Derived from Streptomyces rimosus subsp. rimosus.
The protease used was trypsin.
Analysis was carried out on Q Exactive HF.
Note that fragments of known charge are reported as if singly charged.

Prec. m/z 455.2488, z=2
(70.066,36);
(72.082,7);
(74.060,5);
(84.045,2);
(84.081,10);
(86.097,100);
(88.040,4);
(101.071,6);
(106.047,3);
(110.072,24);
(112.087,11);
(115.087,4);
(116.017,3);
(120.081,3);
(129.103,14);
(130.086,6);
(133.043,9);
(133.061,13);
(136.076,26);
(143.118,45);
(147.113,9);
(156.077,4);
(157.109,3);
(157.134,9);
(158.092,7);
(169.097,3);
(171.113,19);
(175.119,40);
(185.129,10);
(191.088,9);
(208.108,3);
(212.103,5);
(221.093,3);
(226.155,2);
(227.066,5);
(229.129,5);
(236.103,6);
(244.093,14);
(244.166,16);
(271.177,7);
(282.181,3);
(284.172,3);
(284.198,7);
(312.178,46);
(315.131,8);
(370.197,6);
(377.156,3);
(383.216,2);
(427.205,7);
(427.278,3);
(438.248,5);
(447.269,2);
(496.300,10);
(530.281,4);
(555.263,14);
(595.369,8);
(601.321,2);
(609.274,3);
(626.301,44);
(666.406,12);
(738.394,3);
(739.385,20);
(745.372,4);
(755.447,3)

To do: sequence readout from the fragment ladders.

Since the precursor at m/z 455.2488 has charge 2+, its neutral mass is 908.483 Da.

The y-ion series, read from the C-terminus, with a start of 19.018 (water plus a proton):
y1 175.119: +156.101 = R
y2 312.178: +137.059 = H
y3 427.205: +115.027 = D
y4 555.263: +128.058 = Q
y5 626.301: +71.038 = A
y6 739.385: +113.084 = L/I
Subtracting the last y ion from MH+: 170.11 = possibly A + V, or G + L/I

b-ion ladder, read starting at the N-terminus, from a single proton (1.007):
b2 171.113: +170.106 = possibly A + V, or G + L/I
b3 284.198: +113.085 = L/I

The steps fix <170.106>LAQDHR, where a mass stands for residues that they leave open. Read L as L or I.

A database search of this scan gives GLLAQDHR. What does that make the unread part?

- GL: calculated 170.106, observed 170.106
The peptide's calculated mass is 908.483 Da.

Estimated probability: 0.99
Fragment matches: 84.045 (Q-NH3 immonium), 86.097 (L/I immonium), 88.040 (D immonium), 101.071 (Q immonium), 110.072 (H immonium), 112.087 (R-NH3 immonium), 143.118 (a2), 157.109 (y1-H2O), 157.134 (LA-CO internal), 158.092 (y1-NH3), 171.113 (b2), 175.119 (y1), 185.129 (LA internal), 244.093 (QD internal), 284.198 (b3), 312.178 (y2), 315.131 (AQD internal), 370.197 (y6^2), 427.205 (y3), 555.263 (y4), 609.274 (y5-NH3), 626.301 (y5), 739.385 (y6)